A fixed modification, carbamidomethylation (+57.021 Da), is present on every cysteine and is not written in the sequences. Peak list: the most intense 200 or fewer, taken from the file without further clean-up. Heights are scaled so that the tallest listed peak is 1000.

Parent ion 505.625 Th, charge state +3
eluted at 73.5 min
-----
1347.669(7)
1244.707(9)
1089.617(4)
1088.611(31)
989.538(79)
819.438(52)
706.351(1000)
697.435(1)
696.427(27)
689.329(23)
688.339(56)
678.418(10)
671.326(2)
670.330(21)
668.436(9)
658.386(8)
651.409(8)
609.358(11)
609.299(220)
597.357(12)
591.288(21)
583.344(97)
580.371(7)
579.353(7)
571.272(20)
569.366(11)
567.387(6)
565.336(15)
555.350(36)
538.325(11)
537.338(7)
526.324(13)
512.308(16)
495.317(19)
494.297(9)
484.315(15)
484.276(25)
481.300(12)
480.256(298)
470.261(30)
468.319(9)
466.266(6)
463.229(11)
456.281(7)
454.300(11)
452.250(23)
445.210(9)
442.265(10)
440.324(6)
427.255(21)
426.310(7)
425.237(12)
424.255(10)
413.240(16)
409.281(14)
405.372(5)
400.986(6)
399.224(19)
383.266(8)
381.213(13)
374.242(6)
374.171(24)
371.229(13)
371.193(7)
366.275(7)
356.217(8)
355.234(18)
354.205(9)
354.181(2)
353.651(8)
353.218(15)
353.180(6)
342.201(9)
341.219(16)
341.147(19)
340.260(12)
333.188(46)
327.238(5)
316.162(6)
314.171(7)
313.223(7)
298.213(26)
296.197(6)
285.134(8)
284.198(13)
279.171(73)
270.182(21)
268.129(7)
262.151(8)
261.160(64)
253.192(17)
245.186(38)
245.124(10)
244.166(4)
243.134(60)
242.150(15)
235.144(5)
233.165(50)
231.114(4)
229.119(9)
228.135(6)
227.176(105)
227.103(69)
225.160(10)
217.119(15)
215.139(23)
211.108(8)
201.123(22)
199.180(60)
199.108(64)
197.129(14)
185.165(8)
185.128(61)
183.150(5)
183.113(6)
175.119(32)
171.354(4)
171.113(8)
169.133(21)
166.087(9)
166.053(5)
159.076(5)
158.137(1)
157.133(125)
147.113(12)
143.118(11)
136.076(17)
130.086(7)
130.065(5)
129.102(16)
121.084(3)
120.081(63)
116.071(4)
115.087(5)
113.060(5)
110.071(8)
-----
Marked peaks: y6 = 706.351, y4 = 480.256, y5 = 609.299, a2 = 157.133, LL internal = 227.176, b6 = 583.344, y9 = 989.538, PE internal = 227.103, PE-CO internal = 199.108, imm. F = 120.081, b2 = 185.128, LL-CO internal = 199.180, LE internal = 243.134, y6-H2O = 688.339, y7 = 819.438, y3 = 333.188, a6 = 555.350, y1 = 175.119, y10 = 1088.611, b7 = 696.427, b3 = 298.213, PEF internal = 374.171, y6-NH3 = 689.329, LE-CO internal = 215.139, EV-CO internal = 201.123, y5-H2O = 591.288, b4 = 427.255, VGL internal = 270.182, LEVG internal = 399.224, b6-H2O = 565.336, b5 = 526.324, GLL internal = 284.198, y4-NH3 = 463.229, GL-CO internal = 143.118, y2-NH3 = 245.124, b7-H2O = 678.418, LEV internal = 342.201, PEFA internal = 445.210, a7 = 668.436, EV internal = 229.119, y2 = 262.151, GL internal = 171.113, VGLL internal = 383.266, LLE internal = 356.217, EV-H2O internal = 211.108, y3-NH3 = 316.162, AS internal = 159.076, y10 iso1 = 1089.617, imm. F iso1 = 121.084, b7 iso1 = 697.435, a2 iso1 = 158.137
Proposed peptide: ALLEVGLLPEFASR - confident
PTMs: none
Molecular formula: C70H115N17O20
Monoisotopic mass: 1513.8504 Da
Cleavages seen: 12 of 13
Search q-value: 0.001
Precursor neutral mass: 1513.853 Da
Order not shown by the fragments: A1-L2

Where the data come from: Proteins were digested with trypsin. Tandem mass spectra were obtained on Orbitrap Exploris 480.